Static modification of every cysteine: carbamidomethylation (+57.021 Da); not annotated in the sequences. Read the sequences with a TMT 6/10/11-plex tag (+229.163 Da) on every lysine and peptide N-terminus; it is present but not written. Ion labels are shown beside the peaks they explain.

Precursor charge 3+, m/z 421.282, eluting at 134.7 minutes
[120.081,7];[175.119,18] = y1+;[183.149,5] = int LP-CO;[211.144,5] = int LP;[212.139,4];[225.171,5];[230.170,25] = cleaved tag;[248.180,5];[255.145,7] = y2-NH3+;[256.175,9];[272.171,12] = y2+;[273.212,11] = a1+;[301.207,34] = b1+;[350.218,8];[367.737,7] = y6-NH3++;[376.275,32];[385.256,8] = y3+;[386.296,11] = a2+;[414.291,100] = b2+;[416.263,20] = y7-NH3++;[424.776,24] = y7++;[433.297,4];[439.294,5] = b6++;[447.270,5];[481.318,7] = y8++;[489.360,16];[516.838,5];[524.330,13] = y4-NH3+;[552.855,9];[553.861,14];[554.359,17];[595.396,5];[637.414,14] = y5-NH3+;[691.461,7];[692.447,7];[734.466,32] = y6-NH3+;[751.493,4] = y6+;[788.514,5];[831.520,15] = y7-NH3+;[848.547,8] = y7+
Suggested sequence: ALPPLRLPR (firm, 99%)
Modifications: only the fixed ones
Formula: C56[13C]4H105N16[15N]O12
Bonds covered: 6 of 8
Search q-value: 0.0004
Protein match: Vasorin (VASN, Q6EMK4)
Residues: 162-170
Protein's organism: Homo sapiens
Order not shown by the fragments: P4-R6

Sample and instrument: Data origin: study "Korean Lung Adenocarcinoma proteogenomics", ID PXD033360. The sample is from Homo sapiens. Sample details: material: lung tissue; clinical group: never-smoker lung adenocarcinoma without EGFR or ALK alteration; extract: tryptic peptides, high-pH reversed-phase fraction, global proteome; fraction: 22. Proteins were digested with trypsin. Instrument and fragmentation method: Q Exactive, HCD.